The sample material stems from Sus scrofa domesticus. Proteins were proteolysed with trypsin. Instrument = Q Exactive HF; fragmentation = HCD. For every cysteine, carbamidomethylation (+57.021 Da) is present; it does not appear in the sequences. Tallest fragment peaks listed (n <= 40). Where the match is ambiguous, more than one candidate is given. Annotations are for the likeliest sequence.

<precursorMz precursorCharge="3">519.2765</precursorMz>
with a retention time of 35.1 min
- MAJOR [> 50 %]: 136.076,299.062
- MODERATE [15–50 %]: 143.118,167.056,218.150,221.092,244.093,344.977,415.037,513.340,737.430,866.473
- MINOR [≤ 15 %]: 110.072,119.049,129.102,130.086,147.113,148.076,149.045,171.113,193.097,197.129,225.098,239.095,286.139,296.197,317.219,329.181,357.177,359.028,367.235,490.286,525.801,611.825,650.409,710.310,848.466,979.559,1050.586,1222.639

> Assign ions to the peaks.
y1 (147.113), y2 (218.150), y3 (317.219), y5 (513.340), y7 (737.430), y8 (866.473), y9 (979.559), y9(2+) (490.286), y10 (1050.586), y10(2+) (525.801), y12 (1222.639), y12(2+) (611.825), b2 (221.092), y1-H2O (129.102), y1-NH3 (130.086), y8-H2O (848.466), a2 (193.097), int GI-CO (143.118), int GI (171.113), int PV (197.129), int SH (225.098), int GDA (244.093), int IGD (286.139), int PVV (296.197), int IGDA (357.177), int PVVA (367.235), imm H (110.072), imm Y (136.076)

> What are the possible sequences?
YGIGDALESHPVVAK
Certainty: very strong, 99%
Other contenders: none close